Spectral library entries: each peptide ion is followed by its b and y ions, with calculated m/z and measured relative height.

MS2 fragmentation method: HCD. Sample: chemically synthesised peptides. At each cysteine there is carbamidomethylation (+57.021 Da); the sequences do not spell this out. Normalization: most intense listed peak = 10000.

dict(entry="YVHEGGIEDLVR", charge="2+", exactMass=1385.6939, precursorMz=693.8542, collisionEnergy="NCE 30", productMz=np.array([175.12, 263.14, 274.19, 387.27, 400.20, 502.30, 529.24, 562.79, 586.26, 612.32, 631.34, 643.28, 744.43, 756.37, 801.45, 858.47, 885.41, 987.51, 1000.44, 1113.52, 1124.57, 1212.59]), i=np.array([612, 185, 47, 769, 2094, 281, 777, 10000, 198, 754, 432, 130, 191, 133, 562, 4092, 52, 3423, 259, 58, 1190, 173]), ion=["y(1)", "b(2)", "y(2)", "y(3)", "b(3)", "y(4)", "b(4)", "y(10)(2+)", "b(5)", "y(11)(2+)", "y(5)", "b(6)", "y(6)", "b(7)", "y(7)", "y(8)", "b(8)", "y(9)", "b(9)", "b(10)", "y(10)", "b(11)"])

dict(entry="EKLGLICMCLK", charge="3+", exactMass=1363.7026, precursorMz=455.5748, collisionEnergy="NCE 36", productMz=np.array([147.11, 258.14, 260.20, 356.15, 371.23, 420.23, 428.25, 541.33, 551.27, 711.30, 824.38]), i=np.array([6323, 3774, 3013, 635, 3052, 6816, 1172, 2646, 6812, 10000, 673]), ion=["y(1)", "b(2)", "y(2)", "y(5)(2+)", "b(3)", "y(3)", "b(4)", "b(5)", "y(4)", "y(5)", "y(6)"])

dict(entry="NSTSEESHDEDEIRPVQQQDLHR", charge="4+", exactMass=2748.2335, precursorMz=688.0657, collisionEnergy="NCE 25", productMz=np.array([156.59, 175.12, 202.08, 213.13, 270.65, 303.13, 312.18, 334.68, 398.71, 425.26, 463.93, 506.94, 519.20, 540.29, 545.29, 560.80, 588.30, 626.64, 638.85, 651.95, 668.35, 672.33, 694.64, 695.39, 701.34, 744.35, 759.91, 787.37, 796.41, 816.38, 850.06, 879.07, 881.95, 913.40, 939.46, 977.42, 1007.99, 1041.45, 1051.50]), i=np.array([57, 366, 3818, 112, 45, 415, 170, 55, 141, 607, 198, 159, 65, 744, 111, 78, 131, 109, 174, 100, 658, 1180, 73, 687, 1318, 940, 484, 1541, 343, 7344, 10000, 2296, 321, 95, 494, 247, 136, 112, 135]), ion=["y(2)(2+)", "y(1)", "b(2)", "y(3)(2+)", "y(4)(2+)", "b(3)", "y(2)", "y(5)(2+)", "y(6)(2+)", "y(3)", "y(11)(3+)", "y(12)(3+)", "b(5)", "y(4)", "y(13)(3+)", "y(9)(2+)", "y(14)(3+)", "y(15)(3+)", "y(10)(2+)", "b(17)(3+)", "y(5)", "y(16)(3+)", "b(18)(3+)", "y(11)(2+)", "y(17)(3+)", "y(18)(3+)", "y(12)(2+)", "y(19)(3+)", "y(6)", "y(20)(3+)", "y(21)(3+)", "y(22)(3+)", "y(14)(2+)", "b(16)(2+)", "y(15)(2+)", "b(17)(2+)", "y(16)(2+)", "b(18)(2+)", "y(17)(2+)"])

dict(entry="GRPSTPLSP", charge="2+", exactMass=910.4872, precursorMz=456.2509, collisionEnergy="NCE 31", productMz=np.array([116.07, 203.10, 214.13, 250.13, 298.66, 316.19, 355.20, 398.21, 398.72, 413.24, 499.26, 596.32, 709.40, 796.43]), i=np.array([10000, 5601, 558, 58, 1742, 35, 594, 113, 726, 125, 2832, 133, 4534, 4690]), ion=["y(1)", "y(2)", "b(2)", "b(5)(2+)", "b(6)(2+)", "y(3)", "b(7)(2+)", "b(4)", "b(8)(2+)", "y(4)", "b(5)", "b(6)", "b(7)", "b(8)"])

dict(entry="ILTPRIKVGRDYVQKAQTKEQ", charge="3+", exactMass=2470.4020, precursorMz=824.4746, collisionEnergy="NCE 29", productMz=np.array([147.08, 227.18, 276.12, 404.21, 505.26, 625.39, 633.32, 704.36, 706.92, 756.46, 820.49, 884.53, 920.05, 984.08, 1034.60, 1098.65, 1123.12, 1163.17, 1222.64]), i=np.array([5761, 2343, 1955, 4180, 3371, 5661, 1584, 1972, 1484, 3425, 5976, 6929, 5289, 10000, 3406, 9440, 1098, 3618, 873]), ion=["y(1)", "b(2)", "y(2)", "y(3)", "y(4)", "b(11)(2+)", "y(5)", "y(6)", "b(12)(2+)", "b(13)(2+)", "b(14)(2+)", "b(15)(2+)", "b(16)(2+)", "b(17)(2+)", "b(18)(2+)", "b(19)(2+)", "y(19)(2+)", "b(20)(2+)", "y(10)"])

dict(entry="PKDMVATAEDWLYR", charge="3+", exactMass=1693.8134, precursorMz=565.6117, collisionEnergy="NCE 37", productMz=np.array([175.12, 226.15, 319.18, 338.18, 341.18, 407.71, 451.27, 472.22, 472.23, 571.29, 637.35, 642.33, 735.34, 743.38, 752.37, 814.41, 881.42, 952.45, 1053.50, 1058.48, 1124.54]), i=np.array([3113, 1036, 168, 4534, 1198, 203, 5947, 753, 753, 1334, 10000, 1847, 348, 939, 7788, 909, 6406, 4075, 1677, 318, 314]), ion=["y(1)", "b(2)", "y(4)(2+)", "y(2)", "b(3)", "b(8)(2+)", "y(3)", "b(4)", "b(9)(2+)", "b(5)", "y(4)", "b(6)", "y(12)(2+)", "b(7)", "y(5)", "b(8)", "y(6)", "y(7)", "y(8)", "b(10)", "y(9)"])

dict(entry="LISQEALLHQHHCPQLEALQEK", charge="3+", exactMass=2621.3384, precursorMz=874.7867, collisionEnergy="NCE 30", productMz=np.array([147.11, 227.18, 276.16, 588.34, 642.35, 676.84, 717.38, 784.39, 877.92, 934.47, 991.01, 1026.53, 1053.53, 1055.57, 1091.05, 1198.59, 1215.60]), i=np.array([936, 2861, 813, 823, 764, 1172, 884, 1057, 3699, 1355, 1345, 3306, 747, 5537, 3228, 10000, 2051]), ion=["y(1)", "b(2)", "y(2)", "y(5)", "b(6)", "y(11)(2+)", "y(6)", "b(13)(2+)", "y(14)(2+)", "y(15)(2+)", "y(16)(2+)", "y(17)(2+)", "b(18)(2+)", "y(9)", "y(18)(2+)", "y(20)(2+)", "y(10)"])

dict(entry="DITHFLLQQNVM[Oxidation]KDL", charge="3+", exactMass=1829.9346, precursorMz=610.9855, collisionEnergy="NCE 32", productMz=np.array([132.10, 229.12, 247.13, 311.17, 364.19, 375.22, 420.73, 467.22, 484.76, 522.26, 548.79, 605.81, 614.29, 621.33, 655.35, 727.38, 735.37, 840.46, 850.43, 863.43, 968.52, 991.49, 1096.58, 1210.62]), i=np.array([869, 847, 254, 211, 426, 2148, 842, 2159, 458, 2642, 346, 344, 5273, 1581, 444, 10000, 1852, 4939, 767, 876, 1604, 105, 417, 297]), ion=["y(1)", "b(2)", "y(2)", "y(5)(2+)", "b(6)(2+)", "y(3)", "b(7)(2+)", "b(4)", "b(8)(2+)", "y(4)", "b(9)(2+)", "b(10)(2+)", "b(5)", "y(5)", "b(11)(2+)", "b(6)", "y(6)", "b(7)", "b(14)(2+)", "y(7)", "b(8)", "y(8)", "b(9)", "b(10)"])